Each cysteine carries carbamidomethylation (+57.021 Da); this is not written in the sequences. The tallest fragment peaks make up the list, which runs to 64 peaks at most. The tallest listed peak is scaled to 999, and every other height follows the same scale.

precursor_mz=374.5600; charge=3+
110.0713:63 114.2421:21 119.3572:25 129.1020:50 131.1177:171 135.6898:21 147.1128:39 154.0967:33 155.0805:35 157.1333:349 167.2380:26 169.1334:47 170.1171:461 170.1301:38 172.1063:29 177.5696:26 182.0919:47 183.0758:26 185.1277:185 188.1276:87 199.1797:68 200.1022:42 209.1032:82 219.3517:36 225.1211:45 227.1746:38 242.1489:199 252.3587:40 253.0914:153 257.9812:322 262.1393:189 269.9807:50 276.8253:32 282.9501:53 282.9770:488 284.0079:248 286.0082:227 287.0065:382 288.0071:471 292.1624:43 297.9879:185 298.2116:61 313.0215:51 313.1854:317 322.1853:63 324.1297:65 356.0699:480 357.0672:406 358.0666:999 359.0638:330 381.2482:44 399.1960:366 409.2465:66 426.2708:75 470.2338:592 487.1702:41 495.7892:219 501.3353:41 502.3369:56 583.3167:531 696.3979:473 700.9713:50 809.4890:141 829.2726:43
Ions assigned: y1 (147.1128) | y2 (262.1393) | y3 (399.1960) | y3(2+) (200.1022) | y4 (470.2338) | y5 (583.3167) | y5(2+) (292.1624) | y6 (696.3979) | y7 (809.4890) | b2 (242.1489) | b3 (313.1854) | b4 (426.2708) | y1-H2O (129.1020) | y9-H2O(2+) (495.7892) | b2-NH3 (225.1211) | b4-NH3 (409.2465) | internal ALL (298.2116) | internal LAH (322.1853) | internal AHD (324.1297) | Imm-H (110.0713)
Leading candidate: IQALLLAHDK
Confidence in the match: 99%
Calculated monoisotopic mass: 1120.6604 Da
Mass error: -2.0 ppm
Species: Homo sapiens
Observed mass: 1120.658 Da
Order not shown by the fragments: I1-Q2

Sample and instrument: Origin (species): Homo sapiens. Fragmented using HCD.